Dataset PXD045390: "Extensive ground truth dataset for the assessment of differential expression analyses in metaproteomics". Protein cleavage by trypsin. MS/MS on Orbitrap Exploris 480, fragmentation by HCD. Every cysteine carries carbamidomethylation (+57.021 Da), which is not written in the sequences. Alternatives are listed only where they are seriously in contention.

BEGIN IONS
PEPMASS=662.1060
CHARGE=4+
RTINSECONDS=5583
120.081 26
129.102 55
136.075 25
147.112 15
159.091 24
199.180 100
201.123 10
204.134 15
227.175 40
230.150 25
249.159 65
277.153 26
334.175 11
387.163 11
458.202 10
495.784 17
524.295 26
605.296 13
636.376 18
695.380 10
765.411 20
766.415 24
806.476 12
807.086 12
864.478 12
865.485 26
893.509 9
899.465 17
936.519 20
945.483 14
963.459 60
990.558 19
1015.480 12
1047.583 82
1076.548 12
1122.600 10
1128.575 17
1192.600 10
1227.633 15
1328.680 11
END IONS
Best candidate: LLTGERPEPTFLVTKPFNPDM[Oxidation]VK (confidence 0.60)
Observed mass: 2644.395 Da
Matched peaks: 120.081 (imm(F)) | 129.102 (y_1-H2O) | 147.112 (y_1) | 199.180 (a_2) | 227.175 (b_2) | 605.296 (y_5) | 807.086 (y_21+++) | 899.465 (y_8-CH4SO) | 963.459 (y_8) | 1192.600 (y_10)
Probably mixed in: AEWAVAAEYAIK/2 at m/z 661.34, with 387.163 (b_3) | 458.202 (b_4) | 765.411 (y_7) | 864.478 (y_8)